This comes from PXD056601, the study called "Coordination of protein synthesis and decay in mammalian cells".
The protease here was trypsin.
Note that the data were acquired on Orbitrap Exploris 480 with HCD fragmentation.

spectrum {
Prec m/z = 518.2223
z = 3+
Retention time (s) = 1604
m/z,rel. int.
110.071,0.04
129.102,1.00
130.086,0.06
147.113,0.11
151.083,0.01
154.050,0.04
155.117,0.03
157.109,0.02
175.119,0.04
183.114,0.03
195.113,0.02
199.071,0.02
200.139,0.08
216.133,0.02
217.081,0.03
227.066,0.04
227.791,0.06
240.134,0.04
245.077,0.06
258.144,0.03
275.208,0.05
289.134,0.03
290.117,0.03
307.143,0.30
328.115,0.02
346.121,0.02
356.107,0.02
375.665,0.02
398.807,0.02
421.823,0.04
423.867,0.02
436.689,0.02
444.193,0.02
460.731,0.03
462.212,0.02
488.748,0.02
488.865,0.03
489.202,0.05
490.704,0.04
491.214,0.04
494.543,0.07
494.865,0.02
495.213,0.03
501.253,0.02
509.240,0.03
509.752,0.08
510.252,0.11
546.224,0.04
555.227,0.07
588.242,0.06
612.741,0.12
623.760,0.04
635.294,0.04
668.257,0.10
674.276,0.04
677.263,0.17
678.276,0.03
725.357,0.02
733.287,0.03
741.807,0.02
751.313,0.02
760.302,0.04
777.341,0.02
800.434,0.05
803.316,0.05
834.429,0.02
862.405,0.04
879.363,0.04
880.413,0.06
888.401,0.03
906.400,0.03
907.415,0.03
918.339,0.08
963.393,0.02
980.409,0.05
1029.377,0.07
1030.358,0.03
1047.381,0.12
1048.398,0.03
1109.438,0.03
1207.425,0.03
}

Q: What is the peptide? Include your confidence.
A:
1. AKEDETEDRGDC[Carbamidomethyl]K (99%)

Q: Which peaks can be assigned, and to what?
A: {"y1": 147.11, "y2": 307.14, "y5": 635.29, "y6^2": 375.67, "y7": 879.36, "y8": 980.41, "y8^2": 490.70, "y9": 1109.44, "y9^2": 555.23, "y10^2": 612.74, "y11^2": 677.26, "y12^3": 494.54, "b2": 200.14, "b11^2": 623.76, "y1-H2O": 129.10, "y1-NH3": 130.09, "y2-H2O": 289.13, "y2-NH3": 290.12, "y6-NH3": 733.29, "y8-NH3": 963.39, "y9-H2O^2": 546.22, "y11-H2O^2": 668.26, "b2-NH3": 183.11, "internal DET-H2O": 328.12, "internal DET": 346.12}